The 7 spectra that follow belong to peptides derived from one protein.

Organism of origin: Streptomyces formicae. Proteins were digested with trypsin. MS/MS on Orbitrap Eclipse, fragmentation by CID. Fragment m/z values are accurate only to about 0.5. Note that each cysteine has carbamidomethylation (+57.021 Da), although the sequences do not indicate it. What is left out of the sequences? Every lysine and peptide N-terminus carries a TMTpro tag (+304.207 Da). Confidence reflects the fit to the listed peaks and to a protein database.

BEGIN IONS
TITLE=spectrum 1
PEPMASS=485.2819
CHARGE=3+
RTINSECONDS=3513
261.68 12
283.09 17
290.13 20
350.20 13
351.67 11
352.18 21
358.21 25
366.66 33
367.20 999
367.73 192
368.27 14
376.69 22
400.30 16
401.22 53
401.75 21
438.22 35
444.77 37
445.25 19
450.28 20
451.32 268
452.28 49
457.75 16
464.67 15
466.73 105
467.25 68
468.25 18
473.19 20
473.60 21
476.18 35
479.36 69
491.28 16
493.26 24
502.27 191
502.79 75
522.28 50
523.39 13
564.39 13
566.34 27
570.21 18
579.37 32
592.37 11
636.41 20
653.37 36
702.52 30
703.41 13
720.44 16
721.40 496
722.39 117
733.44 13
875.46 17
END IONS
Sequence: WTEPGGAK (prob. 0.99)
Fragment ions:
m/z 367.20: y5 2+
m/z 438.22: b5 2+
m/z 451.32: y1
m/z 452.28: y1 13C
m/z 466.73: b6 2+
m/z 493.26: b7-H2O 2+
m/z 502.27: b7 2+
m/z 522.28: y2
m/z 523.39: y2 13C
m/z 579.37: y3
m/z 721.40: b3
m/z 722.39: b3 13C

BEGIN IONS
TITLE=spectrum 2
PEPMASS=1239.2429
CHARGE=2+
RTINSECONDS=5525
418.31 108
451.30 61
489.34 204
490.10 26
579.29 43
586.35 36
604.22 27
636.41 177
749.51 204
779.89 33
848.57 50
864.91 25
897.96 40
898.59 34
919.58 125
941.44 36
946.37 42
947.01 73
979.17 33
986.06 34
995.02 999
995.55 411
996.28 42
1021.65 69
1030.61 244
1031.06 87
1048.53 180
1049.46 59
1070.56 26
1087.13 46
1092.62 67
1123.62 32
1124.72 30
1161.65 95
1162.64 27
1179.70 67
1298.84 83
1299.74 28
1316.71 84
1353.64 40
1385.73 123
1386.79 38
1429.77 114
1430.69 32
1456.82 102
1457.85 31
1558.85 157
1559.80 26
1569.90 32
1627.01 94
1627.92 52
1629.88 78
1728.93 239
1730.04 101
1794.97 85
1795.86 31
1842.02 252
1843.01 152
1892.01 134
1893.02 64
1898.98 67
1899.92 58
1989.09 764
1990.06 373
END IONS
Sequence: IAPPPAGLASHIEAVIGGAK (prob. 0.99)
Fragment ions:
m/z 418.31: b1
m/z 451.30: y1
m/z 489.34: b2
m/z 579.29: y3
m/z 586.35: b3
m/z 636.41: y4
m/z 749.51: y5
m/z 779.89: b13 2+
m/z 848.57: y6
m/z 864.91: b15 2+
m/z 897.96: y16 2+
m/z 919.58: y7
m/z 986.06: y18-H2O 2+
m/z 995.02: y18 2+
m/z 1021.65: b8
m/z 1031.06: y19 2+
m/z 1048.53: y8
m/z 1049.46: y8 13C
m/z 1092.62: b9
m/z 1161.65: y9
m/z 1179.70: b10
m/z 1298.84: y10 or b11-H2O
m/z 1316.71: b11
m/z 1385.73: y11
m/z 1386.79: y11 13C
m/z 1429.77: b12
m/z 1430.69: b12 13C
m/z 1456.82: y12
m/z 1457.85: y12 13C
m/z 1558.85: b13
m/z 1559.80: b13 13C
m/z 1569.90: y13
m/z 1627.01: y14
m/z 1627.92: y14 13C
m/z 1629.88: b14
m/z 1728.93: b15
m/z 1730.04: b15 13C
m/z 1794.97: y16
m/z 1795.86: y16 13C
m/z 1842.02: b16
m/z 1843.01: b16 13C
m/z 1892.01: y17
m/z 1893.02: y17 13C
m/z 1898.98: b17
m/z 1899.92: b17 13C
m/z 1989.09: y18
m/z 1990.06: y18 13C

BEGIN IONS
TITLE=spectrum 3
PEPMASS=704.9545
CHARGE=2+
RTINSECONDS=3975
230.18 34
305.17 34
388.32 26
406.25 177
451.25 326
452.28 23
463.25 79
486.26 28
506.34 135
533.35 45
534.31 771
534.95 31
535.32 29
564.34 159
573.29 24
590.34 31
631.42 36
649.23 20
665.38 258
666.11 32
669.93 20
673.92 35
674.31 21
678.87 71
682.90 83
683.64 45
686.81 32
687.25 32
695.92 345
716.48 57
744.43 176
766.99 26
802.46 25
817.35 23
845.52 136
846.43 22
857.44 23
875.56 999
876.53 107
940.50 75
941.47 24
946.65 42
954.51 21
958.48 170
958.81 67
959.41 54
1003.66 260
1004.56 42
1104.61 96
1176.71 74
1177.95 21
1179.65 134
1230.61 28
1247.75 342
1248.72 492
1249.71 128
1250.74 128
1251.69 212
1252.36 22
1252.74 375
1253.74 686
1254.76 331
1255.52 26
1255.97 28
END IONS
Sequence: TGAPLTLK (prob. 0.99)
Fragment ions:
m/z 406.25: b1
m/z 451.25: y1
m/z 452.28: y1 13C
m/z 463.25: b2
m/z 506.34: a3
m/z 534.31: b3
m/z 564.34: y2
m/z 631.42: b4
m/z 665.38: y3
m/z 695.92: p-H2O 2+
m/z 716.48: a5
m/z 744.43: b5
m/z 845.52: b6
m/z 846.43: b6 13C
m/z 875.56: y5
m/z 876.53: y5 13C
m/z 940.50: b7-H2O
m/z 941.47: b7-H2O 13C
m/z 946.65: y6
m/z 958.48: b7
m/z 1003.66: y7
m/z 1004.56: y7 13C

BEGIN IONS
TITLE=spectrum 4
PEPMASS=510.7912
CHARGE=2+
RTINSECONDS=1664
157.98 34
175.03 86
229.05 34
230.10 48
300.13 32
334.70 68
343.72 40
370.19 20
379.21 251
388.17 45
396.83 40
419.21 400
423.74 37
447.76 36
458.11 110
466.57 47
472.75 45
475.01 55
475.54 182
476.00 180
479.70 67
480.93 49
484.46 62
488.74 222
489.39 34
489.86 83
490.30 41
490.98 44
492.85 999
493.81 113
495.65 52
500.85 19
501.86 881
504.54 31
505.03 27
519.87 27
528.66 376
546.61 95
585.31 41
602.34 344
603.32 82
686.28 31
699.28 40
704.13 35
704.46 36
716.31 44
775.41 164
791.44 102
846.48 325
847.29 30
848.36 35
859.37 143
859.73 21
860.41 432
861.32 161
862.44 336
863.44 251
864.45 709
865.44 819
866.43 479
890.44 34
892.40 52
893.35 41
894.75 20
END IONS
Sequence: NPSTAAR (prob. 0.99)
Fragment ions:
m/z 157.98: y1-NH3
m/z 175.03: y1
m/z 229.05: y2-NH3
m/z 300.13: y3-NH3
m/z 419.21: b1
m/z 501.86: p-H2O 2+
m/z 602.34: y6
m/z 603.32: b3
m/z 686.28: b4-H2O
m/z 704.46: b4
m/z 775.41: b5
m/z 846.48: b6
m/z 847.29: b6 13C

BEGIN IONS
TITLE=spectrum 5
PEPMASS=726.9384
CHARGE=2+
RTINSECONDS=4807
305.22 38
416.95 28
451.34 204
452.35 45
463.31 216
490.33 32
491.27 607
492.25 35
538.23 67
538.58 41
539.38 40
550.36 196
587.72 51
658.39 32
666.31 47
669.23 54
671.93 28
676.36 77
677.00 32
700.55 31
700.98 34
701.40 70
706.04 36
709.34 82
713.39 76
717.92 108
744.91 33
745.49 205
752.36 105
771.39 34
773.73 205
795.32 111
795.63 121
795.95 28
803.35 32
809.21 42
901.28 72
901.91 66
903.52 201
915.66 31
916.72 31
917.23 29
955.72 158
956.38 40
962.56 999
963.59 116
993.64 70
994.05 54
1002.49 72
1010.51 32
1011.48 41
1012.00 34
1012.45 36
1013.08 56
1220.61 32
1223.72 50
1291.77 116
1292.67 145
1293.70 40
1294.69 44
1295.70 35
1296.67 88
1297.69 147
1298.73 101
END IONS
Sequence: WPLSDVK (prob. 0.95)
Fragment ions:
m/z 451.34: y1
m/z 452.35: y1 13C
m/z 463.31: a1
m/z 491.27: b1
m/z 492.25: b1 13C
m/z 550.36: y2
m/z 701.40: b3
m/z 717.92: p-H2O 2+
m/z 752.36: y4
m/z 903.52: b5
m/z 962.56: y6
m/z 963.59: y6 13C
m/z 1002.49: b6

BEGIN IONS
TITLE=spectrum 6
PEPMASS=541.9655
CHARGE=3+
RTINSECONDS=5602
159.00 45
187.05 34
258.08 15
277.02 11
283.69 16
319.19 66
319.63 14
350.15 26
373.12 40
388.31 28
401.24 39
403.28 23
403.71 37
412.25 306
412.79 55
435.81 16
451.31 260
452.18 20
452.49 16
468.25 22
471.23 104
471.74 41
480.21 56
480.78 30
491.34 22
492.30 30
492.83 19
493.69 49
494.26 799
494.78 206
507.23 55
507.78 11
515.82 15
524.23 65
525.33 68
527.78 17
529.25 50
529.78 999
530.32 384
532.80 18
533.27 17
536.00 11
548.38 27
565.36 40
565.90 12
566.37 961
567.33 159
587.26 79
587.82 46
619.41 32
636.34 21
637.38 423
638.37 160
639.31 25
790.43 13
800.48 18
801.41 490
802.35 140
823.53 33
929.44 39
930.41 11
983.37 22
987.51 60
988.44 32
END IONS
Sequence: WFYWADK (prob. 0.99)
Fragment ions:
m/z 159.00: immonium W
m/z 319.19: y3 2+
m/z 403.28: y4-H2O 2+
m/z 412.25: y4 2+
m/z 451.31: y1
m/z 452.18: y1 13C
m/z 491.34: b1
m/z 493.69: y5 2+
m/z 529.78: b5 2+
m/z 548.38: y2-H2O
m/z 566.37: y2
m/z 587.26: b6 2+
m/z 619.41: y3-H2O
m/z 637.38: y3
m/z 801.41: b3
m/z 802.35: b3 13C
m/z 823.53: y4
m/z 987.51: b4
m/z 988.44: b4 13C

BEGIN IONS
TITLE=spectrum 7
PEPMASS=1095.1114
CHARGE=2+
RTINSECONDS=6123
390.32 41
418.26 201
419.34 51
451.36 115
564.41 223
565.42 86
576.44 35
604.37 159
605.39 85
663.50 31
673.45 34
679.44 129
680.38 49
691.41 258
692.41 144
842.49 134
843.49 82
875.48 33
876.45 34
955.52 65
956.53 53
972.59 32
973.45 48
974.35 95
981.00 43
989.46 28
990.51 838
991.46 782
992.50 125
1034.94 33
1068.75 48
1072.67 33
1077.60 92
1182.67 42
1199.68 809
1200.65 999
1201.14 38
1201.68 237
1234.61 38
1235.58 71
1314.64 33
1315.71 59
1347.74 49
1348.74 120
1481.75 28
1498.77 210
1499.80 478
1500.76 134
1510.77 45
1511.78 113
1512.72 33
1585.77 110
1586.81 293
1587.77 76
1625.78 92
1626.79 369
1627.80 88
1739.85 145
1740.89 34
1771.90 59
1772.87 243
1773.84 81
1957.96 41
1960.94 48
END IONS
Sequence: LWSPSDPFLYDLK (prob. 0.99)
Fragment ions:
m/z 390.32: a1
m/z 418.26: b1
m/z 419.34: b1 13C
m/z 451.36: y1
m/z 564.41: y2
m/z 565.42: y2 13C
m/z 576.44: a2
m/z 604.37: b2
m/z 605.39: b2 13C
m/z 663.50: a3
m/z 673.45: b3-H2O
m/z 679.44: y3
m/z 680.38: y3 13C
m/z 691.41: b3
m/z 692.41: b3 13C
m/z 842.49: y4
m/z 843.49: y4 13C
m/z 875.48: b5
m/z 955.52: y5
m/z 972.59: b6-H2O
m/z 973.45: b6-NH3
m/z 990.51: b6
m/z 1182.67: y7-NH3
m/z 1199.68: y7
m/z 1234.61: b8
m/z 1314.64: y8
m/z 1347.74: b9
m/z 1481.75: y10-NH3
m/z 1498.77: y10
m/z 1510.77: b10
m/z 1585.77: y11
m/z 1625.78: b11
m/z 1771.90: y12

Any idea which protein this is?
Beta-galactosidase (KY5_7374, A0A291QLF4).

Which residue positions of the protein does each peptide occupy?
WTEPGGAK (172-179), IAPPPAGLASHIEAVIGGAK (218-237), WPLSDVK (238-244), TGAPLTLK (542-549), LWSPSDPFLYDLK (555-567), WFYWADK (652-658), NPSTAAR (675-681).

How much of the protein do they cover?
They cover 70 of 875 residues (8%).